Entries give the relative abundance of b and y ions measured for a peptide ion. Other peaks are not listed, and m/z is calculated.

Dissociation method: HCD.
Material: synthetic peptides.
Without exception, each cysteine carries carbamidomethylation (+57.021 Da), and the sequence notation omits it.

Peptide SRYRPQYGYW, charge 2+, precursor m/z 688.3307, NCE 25
205.097   638 y1
244.140   338 b2
368.160   306 y2
394.712   235 b6^2+
504.754   163 b8^2+
563.305   595 b4
586.286   999 b9^2+
588.245   258 y4
813.357   599 y6
969.458   196 y7
1132.521   371 y8

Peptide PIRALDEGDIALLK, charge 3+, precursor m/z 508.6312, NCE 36
147.113   707 y1
184.126   79 b3^2+
211.144   71 b2
219.645   89 b4^2+
260.197   764 y2
276.187   106 b5^2+
279.205   15 y5^2+
333.700   660 b6^2+
367.245   177 b3
373.281   333 y3
398.222   138 b7^2+
426.732   44 b8^2+
438.282   204 b4
444.318   639 y4
484.246   693 b9^2+
540.788   45 b10^2+
551.366   267 b5
557.402   285 y5
576.306   8 b11^2+
657.375   68 y12^2+
666.393   999 b6
672.429   135 y6
713.917   145 y13^2+
729.451   291 y7
795.436   103 b7
852.457   105 b8
858.493   77 y8
967.484   882 b9
973.520   50 y9
1080.568   67 b10
1151.605   154 b11
1264.690   21 b12

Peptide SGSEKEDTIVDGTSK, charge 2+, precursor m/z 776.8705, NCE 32
147.113   539 y1
234.145   882 y2
392.214   983 y4
489.230   380 b5
507.241   516 y5
596.806   636 y11^2+
606.309   618 y6
618.273   373 b6
704.844   344 y13^2+
820.441   502 y8
834.348   296 b8
935.468   999 y9
1046.500   515 b10

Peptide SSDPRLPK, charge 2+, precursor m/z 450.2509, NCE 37
147.113   178 y1
175.071   132 b2
244.166   142 y2
272.130   13 b5^2+
290.098   22 b3
305.705   390 y5^2+
357.250   30 y3
406.735   15 y7^2+
513.351   30 y4
543.252   87 b5
610.404   999 y5
656.336   66 b6
725.430   27 y6
812.462   12 y7